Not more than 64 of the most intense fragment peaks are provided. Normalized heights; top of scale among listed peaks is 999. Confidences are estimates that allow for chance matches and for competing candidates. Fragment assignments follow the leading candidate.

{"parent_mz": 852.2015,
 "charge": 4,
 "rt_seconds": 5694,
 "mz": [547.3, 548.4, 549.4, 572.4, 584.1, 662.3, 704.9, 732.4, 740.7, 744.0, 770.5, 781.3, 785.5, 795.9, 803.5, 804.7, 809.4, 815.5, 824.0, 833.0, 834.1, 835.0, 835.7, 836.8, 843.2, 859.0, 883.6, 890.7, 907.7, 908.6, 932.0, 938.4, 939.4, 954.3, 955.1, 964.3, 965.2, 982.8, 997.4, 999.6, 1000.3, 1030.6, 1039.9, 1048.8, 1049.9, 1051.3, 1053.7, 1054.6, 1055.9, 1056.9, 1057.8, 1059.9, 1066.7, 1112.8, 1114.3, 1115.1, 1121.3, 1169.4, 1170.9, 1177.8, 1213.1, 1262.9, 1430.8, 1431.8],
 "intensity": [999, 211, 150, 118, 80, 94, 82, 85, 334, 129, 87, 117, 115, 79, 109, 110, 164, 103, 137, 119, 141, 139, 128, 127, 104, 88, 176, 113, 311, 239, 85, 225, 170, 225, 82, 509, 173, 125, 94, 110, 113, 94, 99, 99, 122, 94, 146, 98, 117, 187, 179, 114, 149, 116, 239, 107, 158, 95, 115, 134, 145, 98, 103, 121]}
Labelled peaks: none
Proposed sequence: no confident match

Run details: Derived from Trypanosoma brucei brucei TREU927. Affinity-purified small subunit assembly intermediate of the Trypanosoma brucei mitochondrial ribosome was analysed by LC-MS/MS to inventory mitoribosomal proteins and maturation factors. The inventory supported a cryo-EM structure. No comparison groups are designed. Recorded for this sample: strain: TREU927; material: affinity-purified mitoribosomal small subunit assembly intermediate. Digest: trypsin. The instrument used was LTQ Orbitrap Elite. Fragments were measured at unit resolution, so match them within 0.5 m/z.